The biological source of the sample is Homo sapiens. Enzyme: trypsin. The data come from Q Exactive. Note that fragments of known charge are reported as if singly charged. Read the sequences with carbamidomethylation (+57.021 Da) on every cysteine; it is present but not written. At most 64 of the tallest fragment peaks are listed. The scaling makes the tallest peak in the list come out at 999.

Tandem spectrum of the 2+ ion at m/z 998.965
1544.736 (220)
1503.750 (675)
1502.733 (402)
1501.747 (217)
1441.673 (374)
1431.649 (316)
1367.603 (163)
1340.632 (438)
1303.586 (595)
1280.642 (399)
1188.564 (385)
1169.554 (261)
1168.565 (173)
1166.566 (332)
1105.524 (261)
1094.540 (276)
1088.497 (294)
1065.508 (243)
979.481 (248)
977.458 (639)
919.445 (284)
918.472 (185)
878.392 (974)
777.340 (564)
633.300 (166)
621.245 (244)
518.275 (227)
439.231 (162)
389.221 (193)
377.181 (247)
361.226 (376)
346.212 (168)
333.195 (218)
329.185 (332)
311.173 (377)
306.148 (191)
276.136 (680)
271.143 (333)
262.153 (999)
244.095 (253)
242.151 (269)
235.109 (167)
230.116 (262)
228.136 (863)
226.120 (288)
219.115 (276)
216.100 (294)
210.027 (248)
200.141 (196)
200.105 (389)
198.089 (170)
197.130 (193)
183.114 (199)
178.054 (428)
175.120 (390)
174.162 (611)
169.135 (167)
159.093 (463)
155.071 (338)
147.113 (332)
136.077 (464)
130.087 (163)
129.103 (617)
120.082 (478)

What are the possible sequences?
FAGLLQDM(+15.99)QVTGVEDDSR
Match confidence: firm

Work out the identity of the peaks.
120.082 [imm F]; 175.120 [y1]; 219.115 [b2]; 242.151 [internal AGL]; 262.153 [y2]; 276.136 [b3]; 311.173 [internal QVT-H2O]; 329.185 [internal QVT]; 361.226 [a4]; 377.181 [y3]; 389.221 [b4]; 621.245 [y5]; 777.340 [y7]; 878.392 [y8]; 977.458 [y9]; 1088.497 [y10-NH3]; 1105.524 [y10]; 1188.564 [y11-CH4SO]; 1303.586 [y12-CH4SO]; 1431.649 [y13-CH4SO]; 1544.736 [y14-CH4SO]

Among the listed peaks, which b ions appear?
b2, b3 and b4.

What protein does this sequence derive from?
Protein CLEC16A (CLEC16A, Q2KHT3), residues 751 to 768.